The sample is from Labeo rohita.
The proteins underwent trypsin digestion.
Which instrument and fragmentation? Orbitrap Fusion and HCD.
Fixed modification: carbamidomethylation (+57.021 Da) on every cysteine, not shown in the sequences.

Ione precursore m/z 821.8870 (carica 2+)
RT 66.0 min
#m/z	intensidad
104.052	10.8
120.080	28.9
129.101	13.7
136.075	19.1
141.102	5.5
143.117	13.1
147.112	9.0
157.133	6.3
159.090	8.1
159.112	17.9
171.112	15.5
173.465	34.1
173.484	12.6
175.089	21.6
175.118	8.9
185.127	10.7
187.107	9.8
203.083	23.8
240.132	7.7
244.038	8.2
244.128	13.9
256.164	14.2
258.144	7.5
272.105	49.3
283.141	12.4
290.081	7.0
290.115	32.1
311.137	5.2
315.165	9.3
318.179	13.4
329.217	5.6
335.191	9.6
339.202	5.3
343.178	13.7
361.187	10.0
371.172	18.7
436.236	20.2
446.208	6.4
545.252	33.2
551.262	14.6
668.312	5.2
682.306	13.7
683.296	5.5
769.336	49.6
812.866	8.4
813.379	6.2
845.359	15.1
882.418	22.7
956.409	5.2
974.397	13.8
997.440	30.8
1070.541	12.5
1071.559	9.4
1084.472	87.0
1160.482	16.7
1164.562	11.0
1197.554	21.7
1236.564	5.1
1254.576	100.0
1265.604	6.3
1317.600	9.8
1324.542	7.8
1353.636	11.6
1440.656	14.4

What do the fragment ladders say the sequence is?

Precursor m/z = 821.8870, charge = 2+, neutral mass = 1641.759 Da.

y ions read from the C-terminal end; the starting point is water plus a proton (19.018):
y1 147.112: +128.094 = K
y3 335.191: +188.079 = a gap, perhaps G + M, or S + T
y4 436.236: +101.045 = T
y5 551.262: +115.026 = D
y6 682.306: +131.044 = M
y7 769.336: +87.030 = S
y8 882.418: +113.082 = L/I
y9 997.440: +115.022 = D
y10 1084.472: +87.032 = S
y11 1197.554: +113.082 = L/I
y12 1254.576: +57.022 = G
y13 1353.636: +99.060 = V
y14 1440.656: +87.020 = S
Last y ion to whole peptide (MH+): 202.11 = possibly T + T

We read the b series from the N-terminus, starting from a proton (1.007):
b2 203.083: +202.076 = a gap, perhaps A + M, or D + S, or T + T
b3 290.115: +87.032 = S
b? 446.208: +156.093 = a gap, perhaps R, or G + V

Combined: [gap 202.076]SVGLSDLSMDT[gap 188.079]K. These steps give only the mass of each gap. Read L as L or I.

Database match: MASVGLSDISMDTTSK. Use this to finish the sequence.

202.076 = MA (calculated 202.078)
188.079 = TS (calculated 188.080)
Whole peptide: calculated 1641.759 Da, measured 1641.759.

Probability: 99%
Peaks accounted for:
  147.112 y1
  335.191 y3
  436.236 y4
  551.262 y5
  682.306 y6
  769.336 y7
  882.418 y8
  997.440 y9
  1084.472 y10
  1197.554 y11
  1254.576 y12
  1353.636 y13
  1440.656 y14
  203.083 b2
  290.115 b3
  446.208 b5
  129.101 y1-H2O
  1236.564 y12-H2O
  668.312 y13-H2O^2
  272.105 b3-H2O
  371.172 b4-H2O
  175.089 a2
  812.866 precursor-H2O^2
  813.379 precursor-NH3^2
  159.112 int. SV-CO
  187.107 int. SV
  240.132 int. ASV-H2O
  244.128 int. SVG
  258.144 int. ASV
  315.165 int. ASVG
  104.052 immonium M
Apparently also in the isolation window: VAFYWEGNEPGDEK (2+), giving b2 171.112, b3 318.179, y5 545.252, y8 845.359, y9 974.397, y10 1160.482